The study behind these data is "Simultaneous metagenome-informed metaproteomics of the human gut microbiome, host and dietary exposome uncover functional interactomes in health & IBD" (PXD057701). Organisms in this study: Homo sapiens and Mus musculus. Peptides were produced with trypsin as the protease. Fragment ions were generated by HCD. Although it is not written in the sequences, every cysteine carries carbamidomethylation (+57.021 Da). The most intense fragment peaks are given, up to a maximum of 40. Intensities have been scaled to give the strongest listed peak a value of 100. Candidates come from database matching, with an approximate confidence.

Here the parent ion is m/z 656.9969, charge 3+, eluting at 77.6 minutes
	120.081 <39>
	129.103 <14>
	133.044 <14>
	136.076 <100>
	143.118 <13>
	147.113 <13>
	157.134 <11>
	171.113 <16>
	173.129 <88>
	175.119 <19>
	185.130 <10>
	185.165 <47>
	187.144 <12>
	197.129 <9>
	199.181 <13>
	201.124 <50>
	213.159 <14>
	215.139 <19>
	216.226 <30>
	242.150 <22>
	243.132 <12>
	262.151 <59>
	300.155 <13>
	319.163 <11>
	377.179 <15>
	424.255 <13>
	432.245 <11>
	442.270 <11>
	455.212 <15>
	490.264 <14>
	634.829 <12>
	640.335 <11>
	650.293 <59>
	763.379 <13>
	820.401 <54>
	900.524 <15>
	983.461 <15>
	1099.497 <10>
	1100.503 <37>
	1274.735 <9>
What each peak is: 175.12 y1 +R, 262.15 y2 +S, 377.18 y3 +D, 490.26 y4 +L, 650.29 y5 +C, 763.38 y6 +I, 820.40 y7 +G, 983.46 y8 +Y, 201.12 b2 +SI, 442.27 b5 +IGA, 424.26 b5-H2O, 173.13 a2, 143.12 IG-CO internal, 157.13 AI-CO internal, 171.11 IG internal, 185.13 AI internal, 187.14 IT-CO internal, 197.13 IT-H2O internal, 215.14 IT internal, 242.15 IGA internal, 133.04 C(cam) immonium, 136.08 Y immonium
Best match: SIIGAITN(+0.98)TNYGICLDSR
Match probability: 55%
Competing matches: SIIGAITNTN(+0.98)YGICLDSR - 40%
The doubt is over which residue is modified.
From protein: Colipase (Clps, Q9CQC2)
Protein positions: 92-109
Protein's organism: Mus musculus
Measured neutral mass: 1967.969 Da